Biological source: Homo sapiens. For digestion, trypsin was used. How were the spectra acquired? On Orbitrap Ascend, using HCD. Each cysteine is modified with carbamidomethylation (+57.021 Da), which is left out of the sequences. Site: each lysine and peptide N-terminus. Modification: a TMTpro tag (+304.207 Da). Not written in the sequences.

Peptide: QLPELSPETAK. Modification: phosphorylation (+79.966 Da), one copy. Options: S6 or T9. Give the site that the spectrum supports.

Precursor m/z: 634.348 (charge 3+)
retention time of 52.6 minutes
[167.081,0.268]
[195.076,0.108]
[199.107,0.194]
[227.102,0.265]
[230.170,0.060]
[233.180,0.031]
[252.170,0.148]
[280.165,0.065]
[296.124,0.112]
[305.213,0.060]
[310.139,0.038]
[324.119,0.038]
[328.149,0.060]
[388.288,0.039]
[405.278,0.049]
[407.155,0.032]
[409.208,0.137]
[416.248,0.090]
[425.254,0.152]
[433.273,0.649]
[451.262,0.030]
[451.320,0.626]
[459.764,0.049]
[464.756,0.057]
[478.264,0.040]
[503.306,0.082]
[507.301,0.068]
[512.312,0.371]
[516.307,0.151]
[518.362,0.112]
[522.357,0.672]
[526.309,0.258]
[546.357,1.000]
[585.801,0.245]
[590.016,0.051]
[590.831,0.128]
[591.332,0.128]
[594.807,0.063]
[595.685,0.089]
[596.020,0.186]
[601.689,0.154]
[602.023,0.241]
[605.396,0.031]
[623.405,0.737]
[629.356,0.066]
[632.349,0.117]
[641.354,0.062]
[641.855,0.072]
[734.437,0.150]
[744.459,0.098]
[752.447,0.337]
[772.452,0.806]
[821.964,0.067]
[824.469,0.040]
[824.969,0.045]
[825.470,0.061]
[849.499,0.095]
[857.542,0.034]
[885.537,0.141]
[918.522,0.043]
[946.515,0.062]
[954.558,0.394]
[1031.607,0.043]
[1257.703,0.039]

There is a fit between y5++ at 425.254, y3 at 623.405 and y4 at 752.447 and S6, and none between y5++ at 425.254, y3 at 623.405 and y4 at 752.447 and T9. Localized to S6: QLPELS[Phospho]PETAK.

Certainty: 99%
Matched peaks:
int(PE-CO) 199.107
int(PE) 227.102
intact tag 305.213
int(PET-H2O) 310.139
int(PET) 328.149
a1 405.278
y5-H2O++ 416.248
y5++ 425.254
b1 433.273
y1 451.320
y6-H3PO4++ 459.764
y7-H3PO4++ 516.307
a2 518.362
y2 522.357
b2 546.357
p-H3PO4+++ 601.689
p-H3PO4+++ isotope 602.023
y3-H2O 605.396
y3 623.405
y9-H3PO4++ 629.356
y4-H2O 734.437
a4 744.459
y4 752.447
b4 772.452
y5 849.499
a5 857.542
b5 885.537
y6-H3PO4 918.522
b6-H3PO4 954.558
y7-H3PO4 1031.607
y9-H3PO4 1257.703